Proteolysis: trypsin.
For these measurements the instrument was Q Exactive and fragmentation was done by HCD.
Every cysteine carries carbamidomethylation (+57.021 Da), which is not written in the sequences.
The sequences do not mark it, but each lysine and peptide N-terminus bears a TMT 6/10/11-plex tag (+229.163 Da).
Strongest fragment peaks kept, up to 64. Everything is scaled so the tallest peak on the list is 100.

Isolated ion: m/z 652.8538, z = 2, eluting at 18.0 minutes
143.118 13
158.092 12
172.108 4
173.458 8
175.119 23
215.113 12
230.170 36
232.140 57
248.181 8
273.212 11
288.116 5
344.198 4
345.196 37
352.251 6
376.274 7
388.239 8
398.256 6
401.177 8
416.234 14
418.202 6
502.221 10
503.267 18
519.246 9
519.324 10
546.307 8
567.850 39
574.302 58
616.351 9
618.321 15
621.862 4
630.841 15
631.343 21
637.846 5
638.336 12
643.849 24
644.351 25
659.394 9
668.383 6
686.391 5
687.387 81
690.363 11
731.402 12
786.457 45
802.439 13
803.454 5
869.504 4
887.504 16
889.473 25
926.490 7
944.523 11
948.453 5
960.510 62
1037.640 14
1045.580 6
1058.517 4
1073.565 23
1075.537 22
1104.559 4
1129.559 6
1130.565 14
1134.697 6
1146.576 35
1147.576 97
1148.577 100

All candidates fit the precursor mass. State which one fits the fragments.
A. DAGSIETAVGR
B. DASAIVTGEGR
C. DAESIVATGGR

B; DASAIVTGEGR.

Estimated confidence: very high
Peak labels:
- 175.119: y1
- 232.140: y2
- 418.202: y4
- 519.246: y5
- 618.321: y6
- 731.402: y7
- 802.439: y8
- 889.473: y9
- 960.510: y10
- 345.196: b1
- 416.234: b2
- 503.267: b3
- 574.302: b4
- 687.387: b5
- 786.457: b6
- 887.504: b7
- 944.523: b8
- 1073.565: b9
- 158.092: y1-NH3
- 215.113: y2-NH3
- 401.177: y4-NH3
- 502.221: y5-NH3
- 388.239: a2
- 546.307: a4
- 659.394: a5
- 643.849: p-H2O++
- 288.116: internal TGE
- 230.170: whole tag
- 644.351: p-H2O++ M+1